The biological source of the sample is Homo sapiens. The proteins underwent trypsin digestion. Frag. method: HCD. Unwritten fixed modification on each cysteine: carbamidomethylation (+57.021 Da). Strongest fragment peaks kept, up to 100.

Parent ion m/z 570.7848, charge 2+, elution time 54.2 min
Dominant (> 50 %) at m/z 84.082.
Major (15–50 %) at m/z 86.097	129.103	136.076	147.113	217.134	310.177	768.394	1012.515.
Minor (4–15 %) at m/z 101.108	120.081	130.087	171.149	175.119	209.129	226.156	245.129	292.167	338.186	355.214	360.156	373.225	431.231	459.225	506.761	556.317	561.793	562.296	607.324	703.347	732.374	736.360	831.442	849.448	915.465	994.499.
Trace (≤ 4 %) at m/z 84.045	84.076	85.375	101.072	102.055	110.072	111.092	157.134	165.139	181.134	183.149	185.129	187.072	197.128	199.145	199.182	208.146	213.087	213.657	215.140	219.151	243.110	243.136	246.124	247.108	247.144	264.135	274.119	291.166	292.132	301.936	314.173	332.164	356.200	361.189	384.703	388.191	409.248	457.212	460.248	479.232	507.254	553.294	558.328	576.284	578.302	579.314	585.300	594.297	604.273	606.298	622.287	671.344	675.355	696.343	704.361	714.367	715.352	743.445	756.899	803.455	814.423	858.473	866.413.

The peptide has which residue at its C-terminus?
R = arginine.

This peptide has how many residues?
Number of residues: 9.

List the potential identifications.
QYIEFVADR (90%)

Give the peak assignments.
86.097 = immonium L/I | 136.076 = immonium Y | 1012.515 = y8+ | 831.442 = y7-H2O+ | 120.081 = immonium F | 562.296 = p-H2O++ iso1 | 175.119 = y1+ | 561.793 = p-H2O++ | 607.324 = y5+ | 849.448 = y7+ | 736.360 = y6+ | 506.761 = y8++ | 994.499 = y8-H2O+ | 102.055 = immonium E | 84.045 = immonium E-H2O | 274.119 = b2-H2O+ | 264.135 = a2+ | 460.248 = y4+ | 101.072 = a1+ | 292.132 = b2+ | 388.191 = b3-NH3+ | 361.189 = y3+
Another precursor seems to contribute: KPFPDFVYK, 2+, precursor 570.81. Ions: 147.113 = y1+ | 226.156 = b2+ | 310.177 = y2+ | 373.225 = b3+ | 409.248 = y3+ | 556.317 = y4+ | 671.344 = y5+ | 732.374 = b6+ | 768.394 = y6+ | 915.465 = y7+